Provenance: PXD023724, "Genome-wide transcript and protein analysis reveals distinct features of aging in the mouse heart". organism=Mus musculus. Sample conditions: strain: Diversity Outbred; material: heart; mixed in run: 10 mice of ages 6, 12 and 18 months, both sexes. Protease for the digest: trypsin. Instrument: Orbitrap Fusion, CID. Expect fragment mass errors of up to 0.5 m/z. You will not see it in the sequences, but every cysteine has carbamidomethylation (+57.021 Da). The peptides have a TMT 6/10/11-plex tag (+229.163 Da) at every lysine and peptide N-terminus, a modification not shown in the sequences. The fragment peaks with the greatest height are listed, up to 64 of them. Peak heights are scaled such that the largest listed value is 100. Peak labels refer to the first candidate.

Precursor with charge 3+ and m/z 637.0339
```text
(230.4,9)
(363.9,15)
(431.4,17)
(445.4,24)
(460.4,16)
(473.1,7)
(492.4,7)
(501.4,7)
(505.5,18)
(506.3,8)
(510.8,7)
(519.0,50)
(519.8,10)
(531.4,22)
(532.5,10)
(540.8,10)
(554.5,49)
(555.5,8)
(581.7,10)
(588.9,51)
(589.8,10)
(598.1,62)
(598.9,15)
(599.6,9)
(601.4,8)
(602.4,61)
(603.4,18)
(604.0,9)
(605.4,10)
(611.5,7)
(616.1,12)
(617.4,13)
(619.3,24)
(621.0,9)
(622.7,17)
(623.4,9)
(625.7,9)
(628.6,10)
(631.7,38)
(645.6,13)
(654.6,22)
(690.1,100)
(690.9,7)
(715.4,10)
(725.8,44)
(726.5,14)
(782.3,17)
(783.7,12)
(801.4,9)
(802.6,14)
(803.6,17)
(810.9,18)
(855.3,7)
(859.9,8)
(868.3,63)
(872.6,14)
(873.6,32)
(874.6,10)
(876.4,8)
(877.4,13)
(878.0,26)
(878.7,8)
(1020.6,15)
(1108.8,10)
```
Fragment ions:
363.9 b4^2
445.4 b5^2
460.4 y4
510.8 y10^2
519.0 b6^2
531.4 y5
532.5 y5+i
554.5 b7^2
588.9 b8-H2O^2
598.1 b8^2
602.4 y6
603.4 y6+i
645.6 b9-H2O^2
654.6 b9^2
690.1 b10^2
715.4 y7
725.8 b11^2
726.5 b4
782.3 b12^2
802.6 y8
868.3 b14^2
872.6 b5-NH3
873.6 y9
874.6 y9+i
1020.6 y10
Suggested sequence: RVIQYFASIAAIGDR - 0.99
Mods: only the fixed ones
Formula: C84[13C]4H142N23[15N]O23
Matched intensity: 62%
Bond coverage: 10 of 14
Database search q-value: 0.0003
Precursor neutral mass: 1908.080 Da
Order taken from the database: R1-Q4, G13-D14